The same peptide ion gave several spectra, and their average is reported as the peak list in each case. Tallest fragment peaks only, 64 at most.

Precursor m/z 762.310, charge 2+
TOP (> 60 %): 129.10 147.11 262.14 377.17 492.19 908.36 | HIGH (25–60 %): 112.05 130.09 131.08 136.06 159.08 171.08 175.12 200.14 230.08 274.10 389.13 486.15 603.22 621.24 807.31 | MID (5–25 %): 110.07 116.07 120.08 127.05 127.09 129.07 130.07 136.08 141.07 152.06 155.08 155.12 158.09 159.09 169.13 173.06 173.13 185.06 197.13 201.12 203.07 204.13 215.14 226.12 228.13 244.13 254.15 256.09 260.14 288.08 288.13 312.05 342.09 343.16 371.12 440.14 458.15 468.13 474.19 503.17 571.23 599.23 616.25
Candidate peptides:
1. TGDDNITWEN[+0.9840]DDK, probability 0.99
Modified residues: deamidation on N10
Elemental formula: C62H90N16O29
Matched intensity: 68%
Bond coverage: 11 of 12
From protein: LPS-assembly protein LptD (lptD, P31554)
Organism: Escherichia coli
Fragment assignments: 129.10 -> y1-H2O; 130.09 -> y1-NH3; 131.08 -> a2; 141.07 -> b2-H2O; 147.11 -> y1; 159.08 -> b2; 159.09 -> immonium W; 173.06 -> GD internal; 197.13 -> IT-H2O internal; 200.14 -> NI-CO internal; 215.14 -> IT internal; 228.13 -> NI internal; 230.08 -> DN internal; 244.13 -> y2-H2O; 256.09 -> b3-H2O; 260.14 -> TW-CO internal; 262.14 -> y2; 274.10 -> b3; 288.08 -> GDD internal; 288.13 -> TW internal; 343.16 -> DNI internal; 371.12 -> b4-H2O; 377.17 -> y3; 389.13 -> b4; 474.19 -> y4-H2O; 486.15 -> b5-NH3; 492.19 -> y4; 503.17 -> b5; 599.23 -> b6-NH3; 603.22 -> y5-H2O; 616.25 -> b6; 621.24 -> y5; 807.31 -> y6; 908.36 -> y7

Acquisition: Source species: Escherichia coli. Fragmented using HCD.